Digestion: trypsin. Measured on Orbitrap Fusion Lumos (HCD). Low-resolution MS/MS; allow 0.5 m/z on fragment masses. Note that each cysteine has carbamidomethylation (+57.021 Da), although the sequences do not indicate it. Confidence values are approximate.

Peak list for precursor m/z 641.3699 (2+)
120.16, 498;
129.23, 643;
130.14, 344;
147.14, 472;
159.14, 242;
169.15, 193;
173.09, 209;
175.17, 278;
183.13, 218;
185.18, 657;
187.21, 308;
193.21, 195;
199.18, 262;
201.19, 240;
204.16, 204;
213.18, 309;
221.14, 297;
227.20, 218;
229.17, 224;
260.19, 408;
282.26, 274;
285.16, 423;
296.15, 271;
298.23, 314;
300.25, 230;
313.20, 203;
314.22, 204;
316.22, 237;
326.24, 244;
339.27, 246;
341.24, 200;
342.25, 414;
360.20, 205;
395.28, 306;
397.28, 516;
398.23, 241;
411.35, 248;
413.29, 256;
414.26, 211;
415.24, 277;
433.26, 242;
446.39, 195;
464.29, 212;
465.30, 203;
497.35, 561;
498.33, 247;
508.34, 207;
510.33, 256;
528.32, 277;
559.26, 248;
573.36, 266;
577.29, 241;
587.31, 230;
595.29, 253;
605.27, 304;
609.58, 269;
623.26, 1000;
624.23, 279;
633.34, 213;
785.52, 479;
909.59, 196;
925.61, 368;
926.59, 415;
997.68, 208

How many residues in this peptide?
Peptide length = 11 residues.

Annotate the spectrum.
y1 +K (147.14), y2 +L (260.19), y5 +LSI (573.36), y7 +PD (785.52), y9 +LV (997.68), b2 +HM(ox) (285.16), b3 +L (398.23), b4 +V (497.35), b8 (909.59), y1-H2O (129.23), b4 isotope (498.33)

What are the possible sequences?
HM(ox)LVPDLSILK
ID confidence: firm
Close rivals: none

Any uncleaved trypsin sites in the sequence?
No missed sites.

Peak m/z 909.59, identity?
The ion b8 gives the peak at m/z 909.59; it corresponds to the first 8 residues (HMLVPDLS), charge 1+.